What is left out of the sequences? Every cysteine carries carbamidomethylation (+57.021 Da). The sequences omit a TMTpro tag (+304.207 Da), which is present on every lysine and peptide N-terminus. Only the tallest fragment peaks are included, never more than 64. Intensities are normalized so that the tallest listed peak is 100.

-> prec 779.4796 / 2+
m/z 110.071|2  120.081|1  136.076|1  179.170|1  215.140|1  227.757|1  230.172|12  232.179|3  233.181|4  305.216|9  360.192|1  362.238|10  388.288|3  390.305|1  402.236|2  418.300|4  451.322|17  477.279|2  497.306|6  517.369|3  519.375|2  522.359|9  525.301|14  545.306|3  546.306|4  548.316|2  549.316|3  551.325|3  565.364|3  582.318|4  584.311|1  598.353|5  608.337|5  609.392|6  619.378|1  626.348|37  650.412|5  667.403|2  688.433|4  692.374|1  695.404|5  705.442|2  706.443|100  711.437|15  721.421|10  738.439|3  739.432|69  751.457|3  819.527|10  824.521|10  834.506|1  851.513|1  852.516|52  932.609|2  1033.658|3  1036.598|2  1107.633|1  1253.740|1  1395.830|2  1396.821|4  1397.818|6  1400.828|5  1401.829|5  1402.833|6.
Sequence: GYTLIPSAK (prob. 99%)
Mods: only the fixed ones | Calculated monoisotopic mass: 1556.9423 Da | Intensity explained: 78% | Bonds covered: 8 of 8 | Protein match: Rap guanine nucleotide exchange factor 6 (RAPGEF6, Q8TEU7) | Position in protein: 1249-1257
Matched peaks:
  136.076 immonium Y
  215.140 int(TL)
  305.216 whole tag
  362.238 b1
  451.322 y1
  497.306 a2
  522.359 y2
  525.301 b2
  598.353 a3
  608.337 b3-H2O
  609.392 y3
  626.348 b3
  688.433 y4-H2O
  706.443 y4
  711.437 a4
  721.421 b4-H2O
  739.432 b4
  819.527 y5
  824.521 a5
  834.506 b5-H2O
  852.516 b5
  932.609 y6
  1033.658 y7
  1036.598 b7
  1107.633 b8

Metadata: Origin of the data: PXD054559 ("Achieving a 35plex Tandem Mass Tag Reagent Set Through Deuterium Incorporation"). The sample analysed here came from Homo sapiens. Recorded for this sample: material: cells. Proteins were proteolysed with trypsin. Peptides were fragmented with HCD.